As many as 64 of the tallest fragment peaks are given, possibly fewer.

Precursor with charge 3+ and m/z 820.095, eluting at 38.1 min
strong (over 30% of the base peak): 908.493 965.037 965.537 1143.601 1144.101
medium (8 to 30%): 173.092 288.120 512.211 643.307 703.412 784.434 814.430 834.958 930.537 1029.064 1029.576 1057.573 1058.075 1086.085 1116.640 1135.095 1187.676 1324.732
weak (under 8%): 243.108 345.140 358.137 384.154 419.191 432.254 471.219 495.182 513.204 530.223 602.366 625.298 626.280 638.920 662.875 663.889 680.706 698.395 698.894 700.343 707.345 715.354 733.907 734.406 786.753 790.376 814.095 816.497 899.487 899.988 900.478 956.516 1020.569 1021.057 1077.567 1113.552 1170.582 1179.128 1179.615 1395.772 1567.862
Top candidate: TADGGQIFTTAAHASVNLTGLSVAR (very high)
Monoisotopic mass: 2457.2612 Da; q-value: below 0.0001; Protein: Ycf48-like protein (hcf1363, A0A0D8FRF0); Location: 96-120; Organism: Ferrimicrobium acidiphilum; Stretches of unproven order: S15-V16, G20-L21, S22-R25
Interpreted peaks: 173.092 b2, 243.108 internal-GGQ, 288.120 b3, 345.140 b4, 358.137 internal-DGGQ, 384.154 b5-H2O, 432.254 y4, 512.211 b6-H2O, 530.223 b6, 602.366 y6, 625.298 b7-H2O, 626.280 b7-NH3, 643.307 b7, 662.875 y13²⁺, 698.395 y14²⁺, 698.894 y14²⁺ isotope, 703.412 y7, 733.907 y15²⁺, 734.406 y15²⁺ isotope, 784.434 y16²⁺, 790.376 b8, 814.095 parent-H2O³⁺, 814.430 parent-NH3³⁺, 816.497 y8, 834.958 y17²⁺, 899.487 y18-H2O²⁺, 899.988 y18-NH3²⁺, 908.493 y18²⁺, 930.537 y9, 956.516 y19-NH3²⁺, 965.037 y19²⁺, 965.537 y19²⁺ isotope, 1029.064 y20²⁺, 1057.573 y21²⁺, 1058.075 y21²⁺ isotope, 1077.567 y22-NH3²⁺, 1086.085 y22²⁺, 1116.640 y11, 1135.095 y23-NH3²⁺, 1143.601 y23²⁺, 1144.101 y23²⁺ isotope, 1179.128 y24²⁺, 1187.676 y12, 1324.732 y13, 1395.772 y14, 1567.862 y16

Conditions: The material is from Ferrimicrobium acidiphilum DSM 19497. Cleavage enzyme: trypsin. Note that the data were acquired on Orbitrap Fusion with HCD fragmentation.